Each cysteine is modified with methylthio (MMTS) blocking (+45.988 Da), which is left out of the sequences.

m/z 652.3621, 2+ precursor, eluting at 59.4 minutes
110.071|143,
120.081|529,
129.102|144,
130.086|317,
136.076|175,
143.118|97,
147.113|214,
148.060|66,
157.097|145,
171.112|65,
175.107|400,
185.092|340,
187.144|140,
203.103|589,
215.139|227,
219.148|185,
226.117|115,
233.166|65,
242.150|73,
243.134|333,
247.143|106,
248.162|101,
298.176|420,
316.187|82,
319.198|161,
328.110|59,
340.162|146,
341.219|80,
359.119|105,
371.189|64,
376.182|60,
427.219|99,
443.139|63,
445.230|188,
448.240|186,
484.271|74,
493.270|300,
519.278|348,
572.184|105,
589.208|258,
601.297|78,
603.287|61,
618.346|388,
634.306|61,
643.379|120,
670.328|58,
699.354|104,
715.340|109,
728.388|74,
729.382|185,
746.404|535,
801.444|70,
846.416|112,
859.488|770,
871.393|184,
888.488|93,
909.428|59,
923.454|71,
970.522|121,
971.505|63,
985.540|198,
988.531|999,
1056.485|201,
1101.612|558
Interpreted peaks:
147.11: y1 +K
248.16: y2 +T
319.20: y3 +A
448.24: y4 +E
519.28: y5 +A
618.35: y6 +V
746.40: y7 +Q
859.49: y8 +L
988.53: y9 +E
1101.61: y10 +I
203.10: b2 +TT
316.19: b3 +I
445.23: b4 +E
129.10: y1-18
130.09: y1-17
728.39: y7-18
729.38: y7-17
970.52: y9-18
971.51: y9-17
185.09: b2-18
298.18: b3-18
427.22: b4-18
175.11: a2
143.12: int. VA-28
171.11: int. VA
187.14: int. TI-28
215.14: int. TI
242.15: int. LQ
243.13: int. IE
341.22: int. LQV
Best candidate: TTIELQVAEATK (firm, 99%)
Formula: C56H98N14O21 | Monoisotopic mass: 1302.7031 Da | Precursor mass error: +5.0 ppm | Explained intensity: 66% | Protein match: Polymeric immunoglobulin receptor (Pigr, P15083) | Position in protein: 450-461 | Neutral mass: 1302.710 Da

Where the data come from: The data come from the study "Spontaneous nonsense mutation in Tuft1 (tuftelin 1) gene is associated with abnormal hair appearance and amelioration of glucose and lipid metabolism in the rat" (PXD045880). Sample: Rattus norvegicus. Recorded for this sample: strain: BXH6 recombinant inbred; material: liver; genotype: Tuft1 nonsense mutant. The digesting enzyme was trypsin. Instrument and fragmentation method: Orbitrap Exploris 480, HCD.